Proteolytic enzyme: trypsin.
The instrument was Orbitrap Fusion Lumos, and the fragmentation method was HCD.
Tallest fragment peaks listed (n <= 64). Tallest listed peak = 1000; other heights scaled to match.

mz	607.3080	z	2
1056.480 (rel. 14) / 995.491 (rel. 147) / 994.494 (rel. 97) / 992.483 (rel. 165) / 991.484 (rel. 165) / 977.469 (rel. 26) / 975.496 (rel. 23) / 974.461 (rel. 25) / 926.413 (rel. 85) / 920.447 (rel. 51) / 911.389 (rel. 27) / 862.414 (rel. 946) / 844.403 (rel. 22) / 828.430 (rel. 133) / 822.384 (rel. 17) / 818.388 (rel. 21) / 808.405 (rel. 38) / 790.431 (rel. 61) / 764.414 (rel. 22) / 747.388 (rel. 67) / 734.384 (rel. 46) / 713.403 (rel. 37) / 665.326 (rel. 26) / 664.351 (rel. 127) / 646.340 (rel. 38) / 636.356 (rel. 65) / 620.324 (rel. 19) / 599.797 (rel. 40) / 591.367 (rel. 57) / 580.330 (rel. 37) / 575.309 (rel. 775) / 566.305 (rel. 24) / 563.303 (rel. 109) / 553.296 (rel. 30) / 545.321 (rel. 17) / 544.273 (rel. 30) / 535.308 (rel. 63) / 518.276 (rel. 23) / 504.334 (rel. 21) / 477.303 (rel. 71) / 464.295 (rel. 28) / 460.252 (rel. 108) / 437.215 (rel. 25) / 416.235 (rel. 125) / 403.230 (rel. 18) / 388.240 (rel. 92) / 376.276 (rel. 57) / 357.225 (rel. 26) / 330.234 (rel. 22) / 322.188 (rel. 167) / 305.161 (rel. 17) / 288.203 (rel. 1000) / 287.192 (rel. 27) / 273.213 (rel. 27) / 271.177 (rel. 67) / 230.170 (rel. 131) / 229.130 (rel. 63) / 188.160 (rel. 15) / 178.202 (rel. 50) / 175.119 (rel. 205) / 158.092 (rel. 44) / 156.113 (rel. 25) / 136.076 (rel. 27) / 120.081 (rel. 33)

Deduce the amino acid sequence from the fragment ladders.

From precursor m/z 607.3080 and charge 2+, the neutral mass comes to 1212.601 Da.

y series, C-terminal end first, starting from the mass of water plus a proton (19.018):
y1 175.119: +156.101 = R
y2 288.203: +113.084 = L/I
y3 403.230: +115.027 = D
Gap between the last y ion and the whole peptide (MH+): 810.38 = a gap, left open

The b-ion series, read from the N-terminus, with a start of 1.007 (one proton):
b1 287.192: +286.185 = G with the terminal +229.16
b2 416.235: +129.043 = E
b3 563.303: +147.068 = F
b4 664.351: +101.048 = T
b6 926.413: +262.062 = maybe D + M(+15.99), or M + M; order not shown
Step from the last b ion to MH+ less water: 269.19 = maybe L/I + R; order not shown

Across the two ladders, b 664.351 to the complement of y 403.230: 147.03 = M(+15.99)

matched_peptide = (tmt)-GEFTM(ox)DLR; calculated_mass = 1212.601 Da. Caveat: nothing in these steps tells L from I.

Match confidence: 0.99
Assigned peaks: 120.081 = imm(F) | 158.092 = y1-NH3 | 175.119 = y1 | 230.170 = whole tag | 271.177 = y2-NH3 | 287.192 = b1 | 288.203 = y2 | 388.240 = a2 | 403.230 = y3 | 416.235 = b2 | 535.308 = a3 | 563.303 = b3 | 575.309 = parent-CH4SO^2+ | 636.356 = a4 | 646.340 = b4-H2O | 664.351 = b4 | 734.384 = y6-CH4SO | 747.388 = b5-CH4SO | 862.414 = b6-CH4SO | 926.413 = b6 | 975.496 = b7-CH4SO